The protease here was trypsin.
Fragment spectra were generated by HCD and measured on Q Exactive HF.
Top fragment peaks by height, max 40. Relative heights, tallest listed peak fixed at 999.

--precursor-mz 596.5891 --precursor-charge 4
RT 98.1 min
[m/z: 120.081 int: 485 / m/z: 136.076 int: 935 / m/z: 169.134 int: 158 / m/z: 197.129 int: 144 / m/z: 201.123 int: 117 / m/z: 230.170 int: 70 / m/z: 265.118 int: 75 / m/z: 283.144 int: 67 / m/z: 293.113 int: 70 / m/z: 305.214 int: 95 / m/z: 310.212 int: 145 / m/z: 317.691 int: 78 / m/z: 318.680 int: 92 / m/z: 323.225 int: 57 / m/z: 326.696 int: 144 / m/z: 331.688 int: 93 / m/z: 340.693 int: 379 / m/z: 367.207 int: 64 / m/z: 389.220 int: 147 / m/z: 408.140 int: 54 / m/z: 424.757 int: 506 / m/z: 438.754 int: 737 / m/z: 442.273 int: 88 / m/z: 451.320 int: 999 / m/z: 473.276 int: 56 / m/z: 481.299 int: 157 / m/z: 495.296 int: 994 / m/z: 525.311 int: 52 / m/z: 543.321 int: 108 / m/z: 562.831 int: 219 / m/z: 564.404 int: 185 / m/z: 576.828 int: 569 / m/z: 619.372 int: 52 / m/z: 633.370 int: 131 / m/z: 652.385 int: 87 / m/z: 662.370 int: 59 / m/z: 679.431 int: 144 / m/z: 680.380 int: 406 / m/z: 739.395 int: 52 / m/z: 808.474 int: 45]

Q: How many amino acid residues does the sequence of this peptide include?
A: The peptide has 14 residues.

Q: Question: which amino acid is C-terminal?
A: K = lysine.

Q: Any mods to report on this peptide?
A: Yes, specifically a TMTpro tag on the N-terminus and a TMTpro tag on K14.

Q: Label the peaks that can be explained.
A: 451.320 = y1 +K(tmtpro); 564.404 = y2 +I; 679.431 = y3 +D; 808.474 = y4 +E; 442.273 = b1 +(tmtpro)-H; 543.321 = b2 +T; 680.380 = b3 +H; 340.693 = b3++; 389.220 = b4++ +P; 438.754 = b5++ +V; 495.296 = b6++ +L; 576.828 = b7++ +Y; 633.370 = b8++ +L; 525.311 = b2-H2O; 662.370 = b3-H2O; 331.688 = b3-H2O++; 652.385 = a3; 169.134 = internal PV-CO; 197.129 = internal PV; 265.118 = internal YE-CO; 293.113 = internal YE; 310.212 = internal PVL; 408.140 = internal YED; 473.276 = internal PVLY; 120.081 = Imm-F; 136.076 = Imm-Y; 305.214 = tag ion

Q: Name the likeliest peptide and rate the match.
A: (tmtpro)-HTHPVLYLFYEDIK(tmtpro) (very high)

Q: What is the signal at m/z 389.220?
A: Peak m/z 389.220 -> b4++: the first 4 residues (HTHP), charge 2+.

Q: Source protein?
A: Sulfotransferase 1A1 (Sult1a1, P17988), residues 180 to 193.

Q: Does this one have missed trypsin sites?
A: Zero.

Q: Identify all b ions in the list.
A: b1, b2, b3, b4, b5, b6, b7 and b8.